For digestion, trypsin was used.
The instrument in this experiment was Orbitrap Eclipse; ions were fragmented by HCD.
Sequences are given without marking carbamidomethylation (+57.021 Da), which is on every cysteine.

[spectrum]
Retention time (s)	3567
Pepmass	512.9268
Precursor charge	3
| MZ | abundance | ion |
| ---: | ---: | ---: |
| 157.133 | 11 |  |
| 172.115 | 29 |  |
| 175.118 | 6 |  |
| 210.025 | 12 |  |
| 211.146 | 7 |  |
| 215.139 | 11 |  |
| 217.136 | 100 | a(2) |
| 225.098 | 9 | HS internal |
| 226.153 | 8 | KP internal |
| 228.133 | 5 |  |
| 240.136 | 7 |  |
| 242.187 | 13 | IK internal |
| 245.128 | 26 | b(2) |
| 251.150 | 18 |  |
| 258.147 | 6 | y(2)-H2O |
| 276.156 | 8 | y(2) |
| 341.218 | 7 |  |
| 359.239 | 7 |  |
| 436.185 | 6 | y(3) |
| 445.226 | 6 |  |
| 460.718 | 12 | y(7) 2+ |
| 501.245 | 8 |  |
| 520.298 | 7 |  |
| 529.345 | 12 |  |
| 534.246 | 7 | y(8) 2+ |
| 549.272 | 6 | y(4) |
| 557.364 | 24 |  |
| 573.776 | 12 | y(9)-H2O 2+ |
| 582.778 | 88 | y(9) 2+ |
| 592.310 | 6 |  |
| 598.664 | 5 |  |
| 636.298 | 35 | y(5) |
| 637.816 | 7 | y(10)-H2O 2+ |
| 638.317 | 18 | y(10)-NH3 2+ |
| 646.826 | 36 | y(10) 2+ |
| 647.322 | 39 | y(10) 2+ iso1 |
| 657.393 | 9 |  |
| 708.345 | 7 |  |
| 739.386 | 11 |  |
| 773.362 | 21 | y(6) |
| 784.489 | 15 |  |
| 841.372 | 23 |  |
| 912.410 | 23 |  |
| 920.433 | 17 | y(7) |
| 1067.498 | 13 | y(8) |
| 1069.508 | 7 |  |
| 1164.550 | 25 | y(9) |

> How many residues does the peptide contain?
12 residues in total.

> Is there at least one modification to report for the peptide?
Modifications to report: none.

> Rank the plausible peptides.
MIKPFFHSLCEK (confidence 99%)

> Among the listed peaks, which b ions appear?
b2.

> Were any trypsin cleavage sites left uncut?
No site was missed.

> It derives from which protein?
Sushi, von Willebrand factor type A, EGF and pentraxin domain-containing protein 1 (I79_014532, G3HUC4), residues 2933 to 2944 (shared; other genes: 1).